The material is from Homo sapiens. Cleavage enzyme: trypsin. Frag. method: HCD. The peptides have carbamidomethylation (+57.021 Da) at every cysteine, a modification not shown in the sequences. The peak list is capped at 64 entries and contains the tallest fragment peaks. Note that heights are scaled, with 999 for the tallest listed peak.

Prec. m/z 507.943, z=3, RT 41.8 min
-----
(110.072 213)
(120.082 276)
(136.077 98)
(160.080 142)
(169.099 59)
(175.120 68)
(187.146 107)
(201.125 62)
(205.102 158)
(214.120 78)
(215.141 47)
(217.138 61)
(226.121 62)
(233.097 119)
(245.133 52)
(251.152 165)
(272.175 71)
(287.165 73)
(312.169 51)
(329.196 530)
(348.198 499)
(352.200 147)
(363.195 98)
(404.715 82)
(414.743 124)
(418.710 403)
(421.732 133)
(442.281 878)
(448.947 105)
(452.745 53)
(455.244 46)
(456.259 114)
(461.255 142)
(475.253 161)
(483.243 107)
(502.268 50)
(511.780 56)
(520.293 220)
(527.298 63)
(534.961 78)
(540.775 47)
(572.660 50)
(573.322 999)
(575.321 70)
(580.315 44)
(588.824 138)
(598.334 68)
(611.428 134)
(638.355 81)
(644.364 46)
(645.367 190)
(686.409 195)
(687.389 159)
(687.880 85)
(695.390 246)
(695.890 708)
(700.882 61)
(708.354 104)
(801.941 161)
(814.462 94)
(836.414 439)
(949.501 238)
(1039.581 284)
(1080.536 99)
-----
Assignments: 175.120 y1+ +R, 272.175 y2+ +P, 329.196 y3+ +G, 442.281 y4+ +I, 573.322 y5+ +M, 287.165 y5++, 686.409 y6+ +I, 814.462 y7+ +Q, 1039.581 y9+ +PQ, 520.293 y9++, 588.824 y10++ +H, 645.367 y11++ +L, 695.890 y12++ +T, 233.097 b2+ +MT, 483.243 b4+ +LH, 708.354 b6+ +PQ, 836.414 b7+ +Q, 418.710 b7++, 949.501 b8+ +I, 475.253 b8++, 1080.536 b9+ +M, 540.775 b9++, 312.169 y3-NH3+, 511.780 y9-NH3++, 580.315 y10-NH3++, 205.102 a2+, 455.244 a4+, 502.268 p-NH3+++, 187.146 internal TL-CO, 215.141 internal TL, 217.138 internal IM-CO, 226.121 internal PQ, 245.133 internal IM, 251.152 internal LH, 352.200 internal TLH, 110.072 imm H
ID: MTLHPQQIMIGPR
Chance of being right: 0.99
Alternatives: n/a
PTMs: none
Chemical formula: C66H112N20O17S2
Monoisotopic mass: 1520.7956 Da
Matched intensity: 69%
Source protein: Leucine-rich repeat-containing protein 4C (LRRC4C, Q9HCJ2)
Residues: 5-17
Observed mass: 1520.807 Da